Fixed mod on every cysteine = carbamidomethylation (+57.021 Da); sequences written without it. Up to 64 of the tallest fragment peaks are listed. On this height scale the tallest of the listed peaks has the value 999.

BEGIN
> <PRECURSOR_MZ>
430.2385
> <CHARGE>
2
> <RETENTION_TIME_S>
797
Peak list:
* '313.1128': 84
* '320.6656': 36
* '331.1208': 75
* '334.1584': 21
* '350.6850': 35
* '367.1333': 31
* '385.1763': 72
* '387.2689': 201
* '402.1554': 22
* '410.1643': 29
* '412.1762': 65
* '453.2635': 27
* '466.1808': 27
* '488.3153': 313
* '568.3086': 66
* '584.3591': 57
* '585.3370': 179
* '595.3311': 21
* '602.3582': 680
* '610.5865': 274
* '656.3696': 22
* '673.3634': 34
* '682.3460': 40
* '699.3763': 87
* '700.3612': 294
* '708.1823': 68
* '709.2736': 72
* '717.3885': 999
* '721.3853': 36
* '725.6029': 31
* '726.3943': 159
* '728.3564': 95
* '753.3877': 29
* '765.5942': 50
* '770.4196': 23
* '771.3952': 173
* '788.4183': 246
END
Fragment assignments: 313.1128 int DNT-H2O, 331.1208 int DNT, 350.6850 y6-NH3(2+), 387.2689 y3, 488.3153 y4, 585.3370 y5-NH3, 602.3582 y5, 699.3763 y6-H2O, 700.3612 y6-NH3, 717.3885 y6, 771.3952 y7-NH3, 788.4183 y7
Match: AADNTVLR (0.99)
Mods: none; Chemical formula: C35H62N12O13; Monoisotopic mass: 858.4559 Da; Precursor error: +7.6 ppm; Backbone bonds with an ion: 5 of 7; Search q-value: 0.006; Protein match: Transglutaminase elicitor (P43SY_010364, A0AAD5L8X1)

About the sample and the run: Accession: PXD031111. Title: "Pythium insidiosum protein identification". Sample organism: Pythium sp. PV So7. Recorded for this sample: strain: Pi-S; material: cell-free culture filtrate; medium: Sabouraud dextrose broth; time: 7 days; treatment: 25 °C (ambient temperature). Cleavage enzyme: trypsin. Acquired on Bruker Daltonics micrOTOF series.